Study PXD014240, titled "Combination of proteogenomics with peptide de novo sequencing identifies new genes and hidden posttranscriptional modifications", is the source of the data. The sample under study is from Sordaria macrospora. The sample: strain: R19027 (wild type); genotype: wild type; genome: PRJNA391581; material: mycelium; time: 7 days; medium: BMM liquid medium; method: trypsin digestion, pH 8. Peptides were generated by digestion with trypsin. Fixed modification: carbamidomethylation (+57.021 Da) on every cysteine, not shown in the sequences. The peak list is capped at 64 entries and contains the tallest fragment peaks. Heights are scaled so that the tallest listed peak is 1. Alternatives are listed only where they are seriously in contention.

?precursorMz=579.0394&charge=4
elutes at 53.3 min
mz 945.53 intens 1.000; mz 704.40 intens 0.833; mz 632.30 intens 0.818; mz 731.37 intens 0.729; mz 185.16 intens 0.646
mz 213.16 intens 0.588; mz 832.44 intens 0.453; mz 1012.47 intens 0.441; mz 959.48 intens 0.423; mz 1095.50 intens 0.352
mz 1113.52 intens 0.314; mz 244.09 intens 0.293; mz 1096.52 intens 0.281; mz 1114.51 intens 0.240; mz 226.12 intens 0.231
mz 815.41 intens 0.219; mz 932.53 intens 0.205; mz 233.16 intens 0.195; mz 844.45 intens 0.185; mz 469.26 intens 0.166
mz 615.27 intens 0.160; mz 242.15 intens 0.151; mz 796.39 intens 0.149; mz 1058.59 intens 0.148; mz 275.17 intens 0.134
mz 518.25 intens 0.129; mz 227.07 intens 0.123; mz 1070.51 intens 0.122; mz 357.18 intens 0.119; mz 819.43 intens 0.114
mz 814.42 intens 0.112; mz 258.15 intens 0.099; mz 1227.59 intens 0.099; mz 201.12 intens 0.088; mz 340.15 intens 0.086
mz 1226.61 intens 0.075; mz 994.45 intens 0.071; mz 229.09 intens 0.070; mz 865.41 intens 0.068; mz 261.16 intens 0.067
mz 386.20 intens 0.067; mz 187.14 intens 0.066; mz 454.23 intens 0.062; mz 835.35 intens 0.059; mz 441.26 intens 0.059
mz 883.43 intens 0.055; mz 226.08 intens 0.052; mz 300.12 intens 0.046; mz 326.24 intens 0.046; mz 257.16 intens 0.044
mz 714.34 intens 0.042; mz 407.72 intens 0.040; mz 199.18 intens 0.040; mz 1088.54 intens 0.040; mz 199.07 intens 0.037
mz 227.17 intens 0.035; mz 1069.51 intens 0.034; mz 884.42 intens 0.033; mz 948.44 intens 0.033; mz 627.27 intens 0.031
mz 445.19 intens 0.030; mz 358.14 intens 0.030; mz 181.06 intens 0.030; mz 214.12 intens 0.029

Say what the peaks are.
185.16  internal LV-CO
213.16  internal LV
214.12  internal VN
229.09  internal NN
233.16  a2
242.15  internal LQ
244.09  internal QD
257.16  y2-H2O
258.15  y2-NH3
261.16  b2
275.17  y2
357.18  internal LQD
358.14  internal NNE
386.20  y3-H2O
441.26  a4
469.26  b4
518.25  y4
615.27  y5-NH3
632.30  y5
714.34  y6-NH3
731.37  y6
796.39  b7
844.45  y7
883.43  b8
959.48  y8
1012.47  b9
1070.51  y9-NH3
1095.50  b10-H2O
1113.52  b10
1226.61  b11

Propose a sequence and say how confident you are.
FLAHPTESETLQDLVNNEQK
Chance of being right: 99%
Competing matches: none found

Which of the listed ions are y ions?
y2, y4, y5, y6, y7 and y8.

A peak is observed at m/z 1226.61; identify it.
m/z 1226.61, ion b11, the first 11 residues (FLAHPTESETL), charge 1+.

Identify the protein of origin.
Glycolipid transfer protein domain-containing protein (SMACR_01205, A0A8S8ZVZ2), residues 75 to 94.

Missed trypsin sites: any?
Zero.